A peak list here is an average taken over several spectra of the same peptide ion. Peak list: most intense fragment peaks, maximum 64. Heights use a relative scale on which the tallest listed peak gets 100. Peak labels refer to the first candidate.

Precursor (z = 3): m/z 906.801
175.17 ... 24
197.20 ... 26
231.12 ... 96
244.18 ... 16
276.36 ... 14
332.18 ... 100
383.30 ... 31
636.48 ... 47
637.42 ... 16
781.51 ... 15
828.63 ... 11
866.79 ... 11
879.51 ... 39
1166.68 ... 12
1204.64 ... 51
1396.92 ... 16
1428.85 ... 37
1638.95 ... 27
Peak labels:
y2: 276.36
y6: 781.51
y12: 1428.85
y14: 1638.95
b2: 231.12
b3: 332.18
Peptide: TETLPVGEGPVPLPKPEVPDNEFEK
ID confidence: 90%
Modified residues: none; Calculated mass: 2717.3800 Da; Share of listed intensity explained: 49%; Cleavages seen: 6 of 24

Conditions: The biological material was derived from Zea mays. MS2 fragmentation method: HCD. Fragment masses are of low resolution, good to about 0.5 m/z.